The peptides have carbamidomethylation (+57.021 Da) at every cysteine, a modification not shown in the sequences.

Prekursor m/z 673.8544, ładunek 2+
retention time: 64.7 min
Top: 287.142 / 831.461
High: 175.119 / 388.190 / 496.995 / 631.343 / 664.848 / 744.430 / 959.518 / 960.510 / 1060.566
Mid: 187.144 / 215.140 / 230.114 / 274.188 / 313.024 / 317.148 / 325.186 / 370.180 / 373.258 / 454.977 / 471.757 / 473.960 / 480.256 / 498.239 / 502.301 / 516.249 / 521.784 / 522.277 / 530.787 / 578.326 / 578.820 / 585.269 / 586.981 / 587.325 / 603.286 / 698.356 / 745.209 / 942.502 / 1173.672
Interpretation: (ac)-MLTQSLEEVVR [0.99]
PTMs: acetylation on the N-terminus
Formula: C57H99N15O20S
Calculated mass: 1345.6912 Da
Intensity explained: 84%
Bond coverage: 10 of 10
From protein: Ninein-like protein (NINL, Q9Y2I6)
Residues: 1179-1189
Taxon: Homo sapiens
Observed mass: 1345.694 Da
Residues whose order the peaks leave open: none
Fragment assignments: {"y1": 175.119, "int(LT-28)": 187.144, "int(LT)": 215.140, "int(TQ)": 230.114, "y2": 274.188, "b2": 287.142, "int(TQS)": 317.148, "b3-18": 370.180, "y3": 373.258, "b3": 388.190, "y8^2+": 480.256, "b4-18": 498.239, "y4": 502.301, "b4": 516.249, "y9-18^2+": 521.784, "y9-17^2+": 522.277, "y9^2+": 530.787, "y10-18^2+": 578.326, "y10-17^2+": 578.820, "b5-18": 585.269, "y10^2+": 587.325, "b5": 603.286, "y5": 631.343, "precursor-18^2+": 664.848, "b6-18": 698.356, "y6": 744.430, "y7": 831.461, "y8-17": 942.502, "y8": 959.518, "y9": 1060.566}

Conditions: Species sampled: Homo sapiens. Fragmentation by HCD.